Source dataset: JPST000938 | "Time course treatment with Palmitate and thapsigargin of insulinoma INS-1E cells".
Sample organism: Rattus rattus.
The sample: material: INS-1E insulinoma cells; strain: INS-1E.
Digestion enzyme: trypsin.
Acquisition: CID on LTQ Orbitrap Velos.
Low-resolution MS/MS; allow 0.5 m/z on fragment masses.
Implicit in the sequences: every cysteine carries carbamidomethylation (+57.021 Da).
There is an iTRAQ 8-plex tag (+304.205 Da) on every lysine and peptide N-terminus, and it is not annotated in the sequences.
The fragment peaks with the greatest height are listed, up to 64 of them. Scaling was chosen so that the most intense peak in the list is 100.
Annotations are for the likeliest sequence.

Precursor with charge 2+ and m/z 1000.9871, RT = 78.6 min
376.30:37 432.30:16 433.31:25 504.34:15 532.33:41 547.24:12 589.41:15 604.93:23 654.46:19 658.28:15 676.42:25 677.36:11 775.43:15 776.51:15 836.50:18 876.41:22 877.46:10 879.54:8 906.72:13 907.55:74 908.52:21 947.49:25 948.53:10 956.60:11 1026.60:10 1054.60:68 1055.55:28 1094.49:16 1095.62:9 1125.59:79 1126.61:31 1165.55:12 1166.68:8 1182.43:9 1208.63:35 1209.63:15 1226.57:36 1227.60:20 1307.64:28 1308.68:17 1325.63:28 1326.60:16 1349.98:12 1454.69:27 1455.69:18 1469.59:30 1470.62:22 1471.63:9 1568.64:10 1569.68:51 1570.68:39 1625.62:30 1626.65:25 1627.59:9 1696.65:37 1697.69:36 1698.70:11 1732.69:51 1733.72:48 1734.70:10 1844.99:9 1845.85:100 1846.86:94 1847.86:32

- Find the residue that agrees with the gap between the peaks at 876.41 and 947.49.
  The gap amounts to 71.08; the matching residue is alanine (A) at residue mass 71.04.

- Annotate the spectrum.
  432.30 y3+; 547.24 y4+; 775.43 y6+; 876.41 y7+; 947.49 y8+; 1094.49 y9+; 1165.55 y10+; 1469.59 y13+; 1568.64 y14+; 1625.62 y15+; 376.30 b1+; 433.31 b2+; 532.33 b3+; 589.41 b4+; 836.50 b6+; 907.55 b7+; 1054.60 b8+; 1125.59 b9+; 1226.57 b10+; 1454.69 b12+; 1569.68 b13+; 1732.69 b14+; 1845.85 b15+; 654.46 y11-H2O++; 1208.63 b10-H2O+; 1307.64 b11-H2O+; 504.34 a3+; 879.54 a7+; 658.28 b5-H2O+ or y5-H2O+; 676.42 b5+ or y5+; 1325.63 y11+ or b11+; 877.46 y7+ isotope; 908.52 b7+ isotope; 948.53 y8+ isotope; 1055.55 b8+ isotope; 1095.62 y9+ isotope; 1126.61 b9+ isotope; 1166.68 y10+ isotope; 1209.63 b10-H2O+ isotope; 1227.60 b10+ isotope; 1308.68 b11-H2O+ isotope; 1455.69 b12+ isotope; 1470.62 y13+ isotope; 1570.68 b13+ isotope; 1626.65 y15+ isotope; 1733.72 b14+ isotope; 1846.86 b15+ isotope

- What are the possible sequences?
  {"AGVGSCAFATVEDYLH": "99%"}

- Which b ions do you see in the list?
  b1, b2, b3, b4, b6, b7, b8, b9, b10, b12, b13, b14 and b15.

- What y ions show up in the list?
  y3, y4, y6, y7, y8, y9, y10, y13, y14 and y15.